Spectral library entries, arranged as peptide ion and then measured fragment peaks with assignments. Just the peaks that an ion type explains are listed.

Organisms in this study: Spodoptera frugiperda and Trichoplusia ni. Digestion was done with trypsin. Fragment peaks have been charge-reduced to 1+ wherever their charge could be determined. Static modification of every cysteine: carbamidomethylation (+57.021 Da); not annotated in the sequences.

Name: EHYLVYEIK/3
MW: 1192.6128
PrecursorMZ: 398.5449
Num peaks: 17
129.102 14 y1-H2O
130.086 7 y1-NH3
136.076 39 immonium Y
147.113 20 y1
242.185 3 y2-H2O
249.099 25 b2-H2O
260.197 29 y2
265.119 15 internal-YE-CO
267.109 43 b2
293.113 26 internal-YE
371.229 21 y3-H2O
389.239 8 y3
412.162 26 b3-H2O
430.173 100 b3
543.256 24 b4
552.304 36 y4
651.368 3 y5
Est. probability: 99%

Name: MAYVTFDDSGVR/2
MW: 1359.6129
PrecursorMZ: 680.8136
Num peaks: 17
136.076 28 immonium Y
175.090 13 a2
175.118 10 y1
201.123 3 internal-VT
203.085 25 b2
244.128 3 internal-SGV
366.148 27 b3
418.242 17 y4
489.240 2 y9-H2O^2
533.268 13 y5
648.298 11 y6
795.364 28 y7
879.390 2 y8-NH3
896.411 100 y8
995.479 41 y9
1158.543 25 y10
1229.582 6 y11
Est. probability: 99%

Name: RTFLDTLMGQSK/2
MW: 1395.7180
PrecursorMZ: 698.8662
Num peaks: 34
120.080 18 immonium F
129.102 28 y1-H2O
130.086 17 y1-NH3
147.113 26 y1
186.088 5 internal-GQ
215.140 4 internal-TL
216.134 13 y2-H2O
234.145 74 y2
273.119 4 internal-GQS
344.192 7 y3-H2O
345.177 16 y3-NH3
362.204 7 y3
402.199 5 y4-NH3
405.229 4 b3
419.225 41 y4
518.312 5 b4
550.268 27 y5
633.337 81 b5
689.865 38 p-H2O^2
690.357 55 p-NH3^2
716.368 7 b6-H2O
734.387 33 b6
764.402 30 y7
819.472 30 a7
847.470 100 b7
950.517 28 a8
978.513 89 b8
1035.531 81 b9
1135.594 39 a10
1146.558 5 b10-NH3
1163.589 93 b10
1222.624 26 y11-H2O
1240.610 4 y11
1250.629 38 b11
Est. probability: 99%

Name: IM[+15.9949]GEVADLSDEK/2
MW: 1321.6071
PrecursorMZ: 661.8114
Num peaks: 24
129.103 4 y1-H2O
147.113 4 y1
197.129 12 b2-CH4SO
205.065 8 internal-M[+15.9949]G
258.146 5 y2-H2O
261.127 21 b2
276.155 9 y2
286.141 4 internal-GEV
318.148 4 b3
334.107 11 internal-M[+15.9949]GE
383.192 2 b4-CH4SO
391.182 8 y3
447.191 2 b4
478.220 19 y4
591.301 23 y5
706.327 12 y6
777.364 33 y7
858.418 2 y8-H2O
876.433 29 y8
1005.464 10 y9
1044.490 14 y10-H2O
1062.496 100 y10
1145.539 4 y11-CH4SO
1209.526 5 y11
Est. probability: 99%